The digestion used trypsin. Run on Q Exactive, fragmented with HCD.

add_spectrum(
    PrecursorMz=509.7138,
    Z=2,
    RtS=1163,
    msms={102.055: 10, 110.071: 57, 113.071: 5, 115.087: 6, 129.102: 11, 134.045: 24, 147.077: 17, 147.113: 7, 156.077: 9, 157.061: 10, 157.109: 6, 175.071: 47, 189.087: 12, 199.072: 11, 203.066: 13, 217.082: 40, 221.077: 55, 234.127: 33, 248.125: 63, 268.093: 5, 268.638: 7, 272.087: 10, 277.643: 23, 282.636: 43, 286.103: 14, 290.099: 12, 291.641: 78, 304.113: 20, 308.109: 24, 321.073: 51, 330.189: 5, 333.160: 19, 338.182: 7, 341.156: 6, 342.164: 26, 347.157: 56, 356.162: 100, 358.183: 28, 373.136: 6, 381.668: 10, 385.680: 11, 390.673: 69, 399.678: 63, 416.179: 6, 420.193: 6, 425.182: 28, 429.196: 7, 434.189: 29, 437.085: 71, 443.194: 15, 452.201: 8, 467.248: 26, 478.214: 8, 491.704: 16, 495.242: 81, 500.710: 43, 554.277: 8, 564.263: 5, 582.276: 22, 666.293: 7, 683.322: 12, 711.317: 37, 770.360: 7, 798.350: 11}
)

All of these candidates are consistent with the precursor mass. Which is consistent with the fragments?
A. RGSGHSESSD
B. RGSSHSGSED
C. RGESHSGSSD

A fits best. b and y ions with a match: 13 for A, 2 for B and 8 for C.

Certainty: 0.99
Identified fragments:
  102.06 immonium E
  110.07 immonium H
  134.05 y1
  147.08 int SS-CO
  157.06 int SS-H2O
  175.07 int SS
  189.09 int SE-CO
  199.07 int SE-H2O
  203.07 y2-H2O
  217.08 int SE
  221.08 y2
  248.13 b5 2+
  282.64 b6-H2O 2+
  286.10 int SES-H2O
  290.10 y3-H2O
  291.64 b6 2+
  304.11 int SES
  308.11 y3
  330.19 a4
  341.16 b4-NH3
  347.16 b7-H2O 2+
  356.16 b7 2+
  358.18 b4
  390.67 b8-H2O 2+
  399.68 b8 2+
  434.19 b9-H2O 2+
  443.19 b9 2+
  467.25 a5
  478.21 b5-NH3
  495.24 b5
  500.71 p-H2O 2+
  554.28 a6
  564.26 b6-H2O
  582.28 b6
  683.32 a7
  711.32 b7
  798.35 b8